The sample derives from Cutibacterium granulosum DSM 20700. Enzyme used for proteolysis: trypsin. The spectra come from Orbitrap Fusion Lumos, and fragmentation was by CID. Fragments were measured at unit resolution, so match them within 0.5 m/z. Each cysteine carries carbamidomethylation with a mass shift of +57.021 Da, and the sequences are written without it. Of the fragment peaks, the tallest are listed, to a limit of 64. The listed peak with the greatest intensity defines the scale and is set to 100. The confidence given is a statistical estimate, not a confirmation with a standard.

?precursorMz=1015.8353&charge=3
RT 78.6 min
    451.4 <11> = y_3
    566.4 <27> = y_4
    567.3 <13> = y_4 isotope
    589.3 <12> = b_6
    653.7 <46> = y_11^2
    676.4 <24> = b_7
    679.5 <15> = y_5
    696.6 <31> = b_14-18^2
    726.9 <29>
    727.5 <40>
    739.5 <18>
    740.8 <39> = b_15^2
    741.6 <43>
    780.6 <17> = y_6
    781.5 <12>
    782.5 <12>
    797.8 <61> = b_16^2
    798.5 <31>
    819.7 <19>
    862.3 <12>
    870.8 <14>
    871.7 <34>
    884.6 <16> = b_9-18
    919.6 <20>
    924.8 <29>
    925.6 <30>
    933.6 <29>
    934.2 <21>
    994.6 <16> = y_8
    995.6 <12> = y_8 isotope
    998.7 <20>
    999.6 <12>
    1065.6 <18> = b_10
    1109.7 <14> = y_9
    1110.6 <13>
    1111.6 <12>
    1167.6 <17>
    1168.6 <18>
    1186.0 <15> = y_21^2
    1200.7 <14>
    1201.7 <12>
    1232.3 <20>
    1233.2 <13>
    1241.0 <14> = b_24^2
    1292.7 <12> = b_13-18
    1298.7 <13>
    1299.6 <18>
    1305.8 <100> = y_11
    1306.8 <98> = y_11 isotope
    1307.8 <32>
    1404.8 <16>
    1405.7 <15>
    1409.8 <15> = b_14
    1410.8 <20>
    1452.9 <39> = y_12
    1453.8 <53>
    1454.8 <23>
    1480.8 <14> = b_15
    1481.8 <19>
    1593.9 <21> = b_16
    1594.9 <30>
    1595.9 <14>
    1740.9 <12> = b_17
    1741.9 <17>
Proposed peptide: ATLGN[Deamidated]MSPEYGSTVAIFPVDDVTLDYLR, moderate